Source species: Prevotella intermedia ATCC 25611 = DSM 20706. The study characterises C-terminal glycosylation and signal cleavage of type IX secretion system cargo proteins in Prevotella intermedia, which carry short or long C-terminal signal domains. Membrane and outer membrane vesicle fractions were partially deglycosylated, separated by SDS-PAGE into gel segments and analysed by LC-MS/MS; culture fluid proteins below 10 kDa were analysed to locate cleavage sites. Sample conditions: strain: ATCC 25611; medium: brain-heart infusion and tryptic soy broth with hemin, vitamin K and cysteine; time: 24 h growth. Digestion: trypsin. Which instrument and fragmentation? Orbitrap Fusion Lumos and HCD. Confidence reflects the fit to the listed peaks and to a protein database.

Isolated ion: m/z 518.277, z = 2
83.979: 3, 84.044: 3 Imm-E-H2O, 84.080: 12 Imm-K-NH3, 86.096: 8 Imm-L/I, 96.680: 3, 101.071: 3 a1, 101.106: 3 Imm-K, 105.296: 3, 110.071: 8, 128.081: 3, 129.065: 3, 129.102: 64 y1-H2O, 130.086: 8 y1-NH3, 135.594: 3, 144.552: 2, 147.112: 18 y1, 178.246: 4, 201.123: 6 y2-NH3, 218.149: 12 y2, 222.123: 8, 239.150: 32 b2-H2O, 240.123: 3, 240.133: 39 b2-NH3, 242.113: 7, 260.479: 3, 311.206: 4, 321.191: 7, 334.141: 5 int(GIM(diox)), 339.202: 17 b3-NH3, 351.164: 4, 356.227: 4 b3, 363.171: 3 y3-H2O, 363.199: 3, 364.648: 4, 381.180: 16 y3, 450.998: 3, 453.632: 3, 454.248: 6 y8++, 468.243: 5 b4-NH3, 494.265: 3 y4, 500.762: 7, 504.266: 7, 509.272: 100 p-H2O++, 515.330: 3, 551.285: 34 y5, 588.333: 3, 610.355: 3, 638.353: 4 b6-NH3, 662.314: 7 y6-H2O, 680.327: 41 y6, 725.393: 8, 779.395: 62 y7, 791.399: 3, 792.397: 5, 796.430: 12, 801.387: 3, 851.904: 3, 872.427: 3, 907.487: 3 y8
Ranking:
1. QKVEGIM(diox)AK 0.90
PTMs: dioxidation on M7
Intensity explained: 79%
Bonds covered: 8 of 8
Order not shown by the fragments: none